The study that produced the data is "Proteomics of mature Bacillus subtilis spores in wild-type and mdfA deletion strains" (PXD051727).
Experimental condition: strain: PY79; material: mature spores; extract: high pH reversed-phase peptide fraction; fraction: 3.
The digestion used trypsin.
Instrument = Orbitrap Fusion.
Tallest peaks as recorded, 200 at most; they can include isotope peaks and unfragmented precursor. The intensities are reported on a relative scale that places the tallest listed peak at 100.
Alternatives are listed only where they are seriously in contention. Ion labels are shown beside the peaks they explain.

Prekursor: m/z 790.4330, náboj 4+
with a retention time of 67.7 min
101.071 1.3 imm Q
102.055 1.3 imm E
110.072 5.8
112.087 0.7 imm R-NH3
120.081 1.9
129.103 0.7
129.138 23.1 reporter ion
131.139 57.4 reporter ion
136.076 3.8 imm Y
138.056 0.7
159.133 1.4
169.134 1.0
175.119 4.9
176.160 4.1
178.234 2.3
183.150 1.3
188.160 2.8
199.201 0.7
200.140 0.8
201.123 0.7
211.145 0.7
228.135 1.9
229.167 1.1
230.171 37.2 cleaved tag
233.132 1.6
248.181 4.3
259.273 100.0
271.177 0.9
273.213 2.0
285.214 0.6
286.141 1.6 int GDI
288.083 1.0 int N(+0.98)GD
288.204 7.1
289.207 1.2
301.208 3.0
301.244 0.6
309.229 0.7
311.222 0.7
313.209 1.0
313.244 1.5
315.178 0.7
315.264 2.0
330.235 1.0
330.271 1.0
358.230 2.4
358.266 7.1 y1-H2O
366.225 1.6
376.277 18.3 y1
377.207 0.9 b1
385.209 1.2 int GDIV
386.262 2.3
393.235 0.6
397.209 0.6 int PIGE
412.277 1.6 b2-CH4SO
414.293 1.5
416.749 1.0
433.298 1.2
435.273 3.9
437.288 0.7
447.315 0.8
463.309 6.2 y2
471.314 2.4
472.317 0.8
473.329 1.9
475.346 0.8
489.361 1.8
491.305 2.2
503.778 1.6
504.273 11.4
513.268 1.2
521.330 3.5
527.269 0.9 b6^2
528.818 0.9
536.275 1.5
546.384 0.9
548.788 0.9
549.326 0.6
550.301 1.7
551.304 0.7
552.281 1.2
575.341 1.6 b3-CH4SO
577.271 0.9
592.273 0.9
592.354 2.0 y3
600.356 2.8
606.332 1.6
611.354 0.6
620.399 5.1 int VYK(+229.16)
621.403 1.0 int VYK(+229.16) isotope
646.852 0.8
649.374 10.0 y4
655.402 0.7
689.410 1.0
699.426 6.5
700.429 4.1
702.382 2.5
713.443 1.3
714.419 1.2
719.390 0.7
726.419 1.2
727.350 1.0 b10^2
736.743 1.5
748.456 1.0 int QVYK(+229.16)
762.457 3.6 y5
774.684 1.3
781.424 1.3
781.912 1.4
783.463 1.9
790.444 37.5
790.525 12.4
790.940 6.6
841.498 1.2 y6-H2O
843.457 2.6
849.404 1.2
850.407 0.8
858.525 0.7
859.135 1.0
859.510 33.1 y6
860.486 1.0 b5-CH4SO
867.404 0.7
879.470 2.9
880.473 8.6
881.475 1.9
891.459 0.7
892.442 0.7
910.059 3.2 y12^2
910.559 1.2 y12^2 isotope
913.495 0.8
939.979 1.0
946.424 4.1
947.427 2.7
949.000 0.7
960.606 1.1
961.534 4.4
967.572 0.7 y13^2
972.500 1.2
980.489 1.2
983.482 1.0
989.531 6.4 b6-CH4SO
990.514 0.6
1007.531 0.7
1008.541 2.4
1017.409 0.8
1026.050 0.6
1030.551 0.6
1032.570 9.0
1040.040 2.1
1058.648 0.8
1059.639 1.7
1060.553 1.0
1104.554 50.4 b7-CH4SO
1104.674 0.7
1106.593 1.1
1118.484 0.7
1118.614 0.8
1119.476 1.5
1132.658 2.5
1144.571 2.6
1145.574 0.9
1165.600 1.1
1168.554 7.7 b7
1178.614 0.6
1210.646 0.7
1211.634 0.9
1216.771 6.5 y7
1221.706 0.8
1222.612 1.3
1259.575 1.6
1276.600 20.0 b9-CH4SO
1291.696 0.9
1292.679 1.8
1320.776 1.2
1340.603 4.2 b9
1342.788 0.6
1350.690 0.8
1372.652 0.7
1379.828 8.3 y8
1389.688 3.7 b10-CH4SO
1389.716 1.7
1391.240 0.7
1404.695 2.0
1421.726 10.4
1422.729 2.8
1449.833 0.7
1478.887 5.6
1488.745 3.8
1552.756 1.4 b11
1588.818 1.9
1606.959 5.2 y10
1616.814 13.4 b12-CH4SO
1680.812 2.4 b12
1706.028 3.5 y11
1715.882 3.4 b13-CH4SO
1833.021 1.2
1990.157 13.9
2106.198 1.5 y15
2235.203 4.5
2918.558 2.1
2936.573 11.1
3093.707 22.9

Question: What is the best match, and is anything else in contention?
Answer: (+229.16)-M(+15.99)VYREEN(+0.98)GDIVQVYK(+229.16)PIGESK(+229.16) 0.95

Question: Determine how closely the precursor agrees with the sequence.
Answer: The calculated m/z comes out at 790.4307, for an error of +2.9 ppm.

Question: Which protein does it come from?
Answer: Surfactin synthase subunit 2 (srfAB, Q04747), residues 3174 to 3194.

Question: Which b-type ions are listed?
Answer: b1, b6, b7, b9, b10, b11 and b12.

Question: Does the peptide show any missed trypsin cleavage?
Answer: The sequence shows 1: after R4.